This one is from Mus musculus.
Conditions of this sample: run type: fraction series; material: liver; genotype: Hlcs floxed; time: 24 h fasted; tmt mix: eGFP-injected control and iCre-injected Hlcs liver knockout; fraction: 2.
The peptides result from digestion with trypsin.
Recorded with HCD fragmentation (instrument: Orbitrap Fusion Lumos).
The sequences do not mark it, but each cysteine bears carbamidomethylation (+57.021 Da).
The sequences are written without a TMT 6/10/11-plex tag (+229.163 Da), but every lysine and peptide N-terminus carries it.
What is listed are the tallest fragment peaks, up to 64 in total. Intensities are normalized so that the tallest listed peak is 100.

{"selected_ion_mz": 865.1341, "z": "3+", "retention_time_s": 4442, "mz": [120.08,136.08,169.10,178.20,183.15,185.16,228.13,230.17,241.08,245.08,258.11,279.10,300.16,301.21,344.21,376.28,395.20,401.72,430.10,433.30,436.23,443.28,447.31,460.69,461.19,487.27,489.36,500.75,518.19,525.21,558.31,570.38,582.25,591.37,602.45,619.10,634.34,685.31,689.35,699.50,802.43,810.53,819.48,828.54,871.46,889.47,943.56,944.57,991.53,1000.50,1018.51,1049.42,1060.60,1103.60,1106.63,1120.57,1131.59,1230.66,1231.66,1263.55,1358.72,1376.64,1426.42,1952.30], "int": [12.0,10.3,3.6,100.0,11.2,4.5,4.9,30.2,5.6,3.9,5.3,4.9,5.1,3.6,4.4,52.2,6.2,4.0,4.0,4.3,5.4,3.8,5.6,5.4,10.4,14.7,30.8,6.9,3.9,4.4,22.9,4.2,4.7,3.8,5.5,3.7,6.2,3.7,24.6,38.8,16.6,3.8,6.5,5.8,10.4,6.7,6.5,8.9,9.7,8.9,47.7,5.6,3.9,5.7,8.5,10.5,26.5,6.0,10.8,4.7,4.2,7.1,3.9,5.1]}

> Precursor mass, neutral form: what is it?
In daltons, 2592.380, from (m/z − 1.00728) × 3.

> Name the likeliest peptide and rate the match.
NVDMLSELVQEYDEPILK
Probability correct: 99%

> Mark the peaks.
376.28 -> y1; 489.36 -> y2; 602.45 -> y3; 699.50 -> y4; 828.54 -> y5; 943.56 -> y6; 1106.63 -> y7; 344.21 -> b1; 443.28 -> b2; 558.31 -> b3; 689.35 -> b4; 802.43 -> b5; 889.47 -> b6; 1018.51 -> b7; 1131.59 -> b8; 1230.66 -> b9; 1358.72 -> b10; 810.53 -> y5-H2O; 871.46 -> b6-H2O; 1000.50 -> b7-H2O; 1103.60 -> a8; 228.13 -> internal VQ; 245.08 -> internal DE; 258.11 -> internal QE; 279.10 -> internal YD; 136.08 -> immonium Y; 230.17 -> intact tag

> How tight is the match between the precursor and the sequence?
The computed m/z is 865.1327; the error is therefore +1.6 ppm.